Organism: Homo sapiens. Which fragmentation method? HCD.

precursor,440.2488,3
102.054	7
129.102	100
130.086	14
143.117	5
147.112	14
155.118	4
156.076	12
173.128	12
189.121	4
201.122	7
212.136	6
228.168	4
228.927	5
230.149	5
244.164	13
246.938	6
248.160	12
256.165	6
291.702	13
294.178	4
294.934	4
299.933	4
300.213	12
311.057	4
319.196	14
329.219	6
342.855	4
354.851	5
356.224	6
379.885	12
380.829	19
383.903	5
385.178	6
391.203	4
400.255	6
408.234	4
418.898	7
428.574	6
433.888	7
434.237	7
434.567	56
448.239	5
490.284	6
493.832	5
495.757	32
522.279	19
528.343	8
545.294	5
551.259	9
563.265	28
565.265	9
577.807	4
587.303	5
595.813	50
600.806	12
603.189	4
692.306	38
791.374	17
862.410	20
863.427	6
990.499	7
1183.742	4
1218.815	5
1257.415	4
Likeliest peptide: KTVKAVEDEATK (confidence 0.90)
PTMs: none
Theoretical neutral mass: 1317.7140 Da
Error: +8.0 ppm
Matched intensity: 66%
Bond coverage: 11 of 11
Protein match: Talin-1 (TLN1, Q9Y490)
Observed mass: 1317.725 Da
What each peak is:
mz,ion
102.054,immonium E
129.102,y1-H2O
130.086,y1-NH3
147.112,y1
173.128,int(TV-CO)
201.122,int(TV)
212.136,b2-H2O
228.168,int(VK)
230.149,b2
248.160,y2
256.165,b5-NH3++
319.196,y3
329.219,b3
400.255,int(TVKA)
434.237,p-H2O+++
434.567,p-NH3+++
448.239,y4
495.757,y9++
528.343,b5
545.294,y10++
563.265,y5
577.807,b11-H2O++
587.303,y11-NH3++
595.813,y11++
692.306,y6
791.374,y7
862.410,y8
990.499,y9